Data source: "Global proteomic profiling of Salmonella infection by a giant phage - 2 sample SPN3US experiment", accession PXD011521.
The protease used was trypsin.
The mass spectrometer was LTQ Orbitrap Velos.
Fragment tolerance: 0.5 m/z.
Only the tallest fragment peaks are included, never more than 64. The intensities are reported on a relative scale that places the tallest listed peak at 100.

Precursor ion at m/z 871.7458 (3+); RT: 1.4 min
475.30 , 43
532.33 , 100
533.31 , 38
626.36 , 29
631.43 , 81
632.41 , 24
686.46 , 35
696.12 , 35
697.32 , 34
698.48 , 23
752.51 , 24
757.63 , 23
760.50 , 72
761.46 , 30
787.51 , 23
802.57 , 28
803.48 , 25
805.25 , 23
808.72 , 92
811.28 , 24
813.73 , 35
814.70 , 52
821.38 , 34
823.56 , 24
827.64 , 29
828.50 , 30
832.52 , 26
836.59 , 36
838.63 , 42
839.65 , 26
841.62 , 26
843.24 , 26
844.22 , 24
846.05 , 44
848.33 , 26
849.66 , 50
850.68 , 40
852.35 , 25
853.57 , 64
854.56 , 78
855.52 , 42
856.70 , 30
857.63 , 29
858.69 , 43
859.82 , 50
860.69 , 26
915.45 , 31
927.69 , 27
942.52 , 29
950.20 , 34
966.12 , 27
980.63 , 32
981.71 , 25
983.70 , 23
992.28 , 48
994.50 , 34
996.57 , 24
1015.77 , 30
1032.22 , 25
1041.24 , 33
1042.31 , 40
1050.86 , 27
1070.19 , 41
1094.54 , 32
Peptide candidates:
#1 TAPEGAVANAYDM[Oxidation]VINGYEVGGGSVR, strong
Mods: oxidation on M13
Elemental formula: C111H173N31O40S
Matched intensity: 30%
Bonds covered: 9 of 25
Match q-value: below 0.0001
Stretches of unproven order: T1-V7, A8-N9, A10-I15, G22-R26
Annotated peaks: 475.30 y(5), 532.33 y(6), 533.31 y(6) isotope, 626.36 b(7), 631.43 y(7), 632.41 y(7) isotope, 760.50 y(8) or b(15)++, 811.28 b(9), 846.05 b(17)++, 927.69 b(18)++, 980.63 y(10), 981.71 y(10) isotope, 992.28 b(19)++, 994.50 y(19)++, 1070.19 b(21)++, 1094.54 y(11)